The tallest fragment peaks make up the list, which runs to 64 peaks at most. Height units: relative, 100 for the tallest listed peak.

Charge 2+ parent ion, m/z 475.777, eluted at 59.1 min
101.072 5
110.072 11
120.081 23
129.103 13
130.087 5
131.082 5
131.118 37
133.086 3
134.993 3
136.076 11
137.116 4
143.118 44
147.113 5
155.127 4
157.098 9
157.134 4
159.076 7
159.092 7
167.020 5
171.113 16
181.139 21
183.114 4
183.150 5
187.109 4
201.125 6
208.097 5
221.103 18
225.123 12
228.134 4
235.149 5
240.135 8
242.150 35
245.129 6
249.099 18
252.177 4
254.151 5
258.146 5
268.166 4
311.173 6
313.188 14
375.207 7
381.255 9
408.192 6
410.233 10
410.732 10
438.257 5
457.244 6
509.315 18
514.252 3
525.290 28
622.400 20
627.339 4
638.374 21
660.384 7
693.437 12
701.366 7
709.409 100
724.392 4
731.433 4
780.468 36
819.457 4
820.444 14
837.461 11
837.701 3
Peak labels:
181.139: y1
252.177: y2
438.257: y3
525.290: y4
638.374: y5
709.409: y6
242.150: b2
313.188: b3
235.149: y2-NH3
819.457: y7-H2O
820.444: y7-NH3
410.233: y7-H2O++
225.123: b2-NH3
101.072: Imm-Q
159.092: Imm-W
410.732: y7-H2O++ 13C
Top hit: LQAISWAR(+6.02) (confidence 90%)
Modifications: a heavy SILAC label on R8 | Theoretical neutral mass: 949.5441 Da | Explained intensity: 39% | Backbone bonds with an ion: 6 of 7 | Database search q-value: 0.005 | Precursor neutral mass: 949.539 Da | Stretches of unproven order: L1-Q2

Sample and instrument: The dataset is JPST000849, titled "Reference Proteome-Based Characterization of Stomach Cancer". Sample source (organism): Homo sapiens. Experimental condition: strain: SNU-1; material: cells; health: stomach cancer; fraction: fraction 7. Cleavage enzyme: trypsin. Run on Q Exactive, fragmented with HCD.